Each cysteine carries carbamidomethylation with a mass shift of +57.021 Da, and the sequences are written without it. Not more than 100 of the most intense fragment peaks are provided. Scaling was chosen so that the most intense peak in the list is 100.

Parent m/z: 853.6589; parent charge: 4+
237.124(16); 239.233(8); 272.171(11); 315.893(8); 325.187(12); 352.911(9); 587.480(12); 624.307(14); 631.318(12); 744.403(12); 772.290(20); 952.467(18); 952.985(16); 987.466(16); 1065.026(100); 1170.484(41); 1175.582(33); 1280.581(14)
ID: SCVQHCPPGFIPQVLDTHYSTENDVEIIR (60%)
Precursor neutral mass: 3410.606 Da
Fragment assignments:
* 325.19 = int. PQV
* 772.29 = b6
* 952.47 = y16^2
* 1065.03 = y18^2
* 1170.48 = b10
* 1175.58 = y10

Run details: Species: Mus musculus. Sample conditions: strain: LLCsr; tumor type: lung cancer; extract: membrane-enriched fraction. The enzyme used for digestion was trypsin. Instrument: Q Exactive; fragmentation: HCD.